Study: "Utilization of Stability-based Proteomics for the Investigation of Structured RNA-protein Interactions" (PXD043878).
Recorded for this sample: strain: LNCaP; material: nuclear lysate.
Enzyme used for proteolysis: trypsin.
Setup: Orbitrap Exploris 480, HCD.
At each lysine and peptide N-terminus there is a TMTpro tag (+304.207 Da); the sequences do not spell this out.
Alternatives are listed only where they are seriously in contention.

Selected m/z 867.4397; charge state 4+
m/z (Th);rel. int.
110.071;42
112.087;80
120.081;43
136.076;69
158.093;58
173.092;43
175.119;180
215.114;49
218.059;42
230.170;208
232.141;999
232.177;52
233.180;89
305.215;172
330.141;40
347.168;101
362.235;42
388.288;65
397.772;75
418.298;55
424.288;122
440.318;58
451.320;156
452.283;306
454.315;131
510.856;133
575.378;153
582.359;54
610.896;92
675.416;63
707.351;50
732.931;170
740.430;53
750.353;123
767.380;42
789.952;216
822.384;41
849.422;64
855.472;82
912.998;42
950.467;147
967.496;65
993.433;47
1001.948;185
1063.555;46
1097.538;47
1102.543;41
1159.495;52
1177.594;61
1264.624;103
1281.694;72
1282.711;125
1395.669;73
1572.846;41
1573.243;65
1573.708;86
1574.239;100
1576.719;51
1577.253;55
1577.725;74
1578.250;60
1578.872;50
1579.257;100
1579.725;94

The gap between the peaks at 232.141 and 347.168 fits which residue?
A residue mass of 115.027, that of aspartate (D), matches the observed gap of 115.027.

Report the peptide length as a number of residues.
The peptide has 25 residues.

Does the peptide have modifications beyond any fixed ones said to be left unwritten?
No, none.

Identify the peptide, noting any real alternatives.
GKLIEAEDNMNCQMSNITVTYRDGR
P(correct): 99%
Next best: none found

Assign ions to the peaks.
112.087 = immonium R-NH3, 136.076 = immonium Y, 158.093 = y1-NH3+, 175.119 = y1+, 215.114 = y2-NH3+, 218.059 = NC internal, 232.141 = y2+, 305.215 = intact tag, 330.141 = y3-NH3+, 347.168 = y3+, 362.235 = b1+, 397.772 = b2++, 454.315 = b3++, 510.856 = b4++, 575.378 = b5++, 610.896 = b6++, 675.416 = b7++, 732.931 = b8++, 750.353 = y6-NH3+, 767.380 = y6+, 789.952 = b9++, 822.384 = y14++, 849.422 = y7-NH3+, 855.472 = b10++, 950.467 = y8-NH3+, 967.496 = y8+, 993.433 = y17-NH3++, 1001.948 = y17++, 1063.555 = y9-NH3+, 1159.495 = y20++, 1177.594 = y10-NH3+, 1264.624 = y11-NH3+, 1395.669 = y12-NH3+

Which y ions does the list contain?
y1, y2, y3, y6, y8, y14, y17 and y20.

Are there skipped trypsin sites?
Yes, 2: after K2 and R22.

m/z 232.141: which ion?
The ion y2+ gives the peak at m/z 232.141; it corresponds to the last 2 residues (GR), charge 1+.

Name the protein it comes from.
Small nuclear ribonucleoprotein Sm D3 (SNRPD3, P62318), residues 30 to 54.